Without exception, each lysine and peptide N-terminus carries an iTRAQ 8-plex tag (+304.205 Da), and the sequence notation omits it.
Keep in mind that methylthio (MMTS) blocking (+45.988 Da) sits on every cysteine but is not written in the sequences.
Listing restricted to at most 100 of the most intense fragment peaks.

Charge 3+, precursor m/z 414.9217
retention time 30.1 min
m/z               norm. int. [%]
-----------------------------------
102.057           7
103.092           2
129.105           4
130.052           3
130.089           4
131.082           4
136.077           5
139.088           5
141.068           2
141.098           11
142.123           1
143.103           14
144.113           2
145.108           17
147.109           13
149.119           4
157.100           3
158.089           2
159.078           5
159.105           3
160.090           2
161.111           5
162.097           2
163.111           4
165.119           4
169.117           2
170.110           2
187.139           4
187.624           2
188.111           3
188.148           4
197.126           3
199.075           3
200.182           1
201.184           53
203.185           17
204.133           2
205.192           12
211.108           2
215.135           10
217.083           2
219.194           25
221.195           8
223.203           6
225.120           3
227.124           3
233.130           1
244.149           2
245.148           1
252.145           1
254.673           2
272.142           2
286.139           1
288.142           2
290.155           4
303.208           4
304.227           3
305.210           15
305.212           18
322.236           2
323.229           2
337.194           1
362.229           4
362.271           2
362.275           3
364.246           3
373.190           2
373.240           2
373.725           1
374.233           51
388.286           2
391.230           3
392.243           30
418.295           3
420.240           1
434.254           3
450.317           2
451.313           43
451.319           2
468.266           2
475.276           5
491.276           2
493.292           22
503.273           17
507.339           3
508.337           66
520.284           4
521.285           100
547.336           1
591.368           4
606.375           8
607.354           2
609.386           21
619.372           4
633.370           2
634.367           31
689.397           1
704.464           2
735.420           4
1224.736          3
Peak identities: y(5) (609.386), b(1) +E (434.254), b(2) +S (521.285), b(3) +L (634.367), b(2)-18 (503.273), a(2) (493.292), a(3) (606.375), immonium E (102.057), whole tag (305.212)
Best match: ESLLHLAR [50%]
Precursor neutral mass: 1241.743 Da

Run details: Organism(s): Homo sapiens. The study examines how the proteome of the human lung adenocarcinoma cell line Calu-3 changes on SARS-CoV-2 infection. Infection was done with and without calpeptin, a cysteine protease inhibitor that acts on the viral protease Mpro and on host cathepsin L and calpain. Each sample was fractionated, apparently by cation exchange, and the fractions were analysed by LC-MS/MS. Sample conditions: strain: Calu-3; material: cells. The enzyme used for digestion was trypsin. Spectra were acquired on TripleTOF 5600.